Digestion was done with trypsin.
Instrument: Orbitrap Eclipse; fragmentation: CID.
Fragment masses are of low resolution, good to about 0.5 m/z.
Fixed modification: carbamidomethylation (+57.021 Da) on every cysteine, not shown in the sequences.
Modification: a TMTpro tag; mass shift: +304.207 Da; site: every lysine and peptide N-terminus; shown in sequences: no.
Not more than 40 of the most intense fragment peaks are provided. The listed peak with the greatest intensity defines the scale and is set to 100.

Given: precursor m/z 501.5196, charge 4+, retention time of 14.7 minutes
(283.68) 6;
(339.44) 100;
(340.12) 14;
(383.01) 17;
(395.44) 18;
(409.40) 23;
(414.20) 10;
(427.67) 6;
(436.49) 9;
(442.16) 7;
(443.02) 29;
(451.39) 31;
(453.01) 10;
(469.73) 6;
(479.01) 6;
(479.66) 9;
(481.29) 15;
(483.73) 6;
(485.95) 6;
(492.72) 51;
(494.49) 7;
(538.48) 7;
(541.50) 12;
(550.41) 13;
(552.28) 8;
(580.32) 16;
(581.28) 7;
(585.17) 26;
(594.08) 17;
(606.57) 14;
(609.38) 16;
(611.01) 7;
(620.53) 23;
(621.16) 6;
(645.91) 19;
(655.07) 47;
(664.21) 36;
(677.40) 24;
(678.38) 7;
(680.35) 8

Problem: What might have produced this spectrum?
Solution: FNGGHSPTHSPEK
Probability correct: 99%

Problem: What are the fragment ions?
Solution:
mz,ion
451.39,y1
580.32,y2
677.40,y3
339.44,y3++
383.01,y4++
550.41,y7++
594.08,y8++
680.35,b4
409.40,b5++
453.01,b6++
620.53,b9++
414.20,b9+++
664.21,b10++
655.07,b10-H2O++
581.28,y2 iso1
678.38,y3 iso1

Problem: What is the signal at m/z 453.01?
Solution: The signal at m/z 453.01 is annotated b6++: the first 6 residues (FNGGHS), charge 2+.

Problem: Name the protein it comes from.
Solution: CD2-associated protein (CD2AP, Q9Y5K6), residues 505 to 517.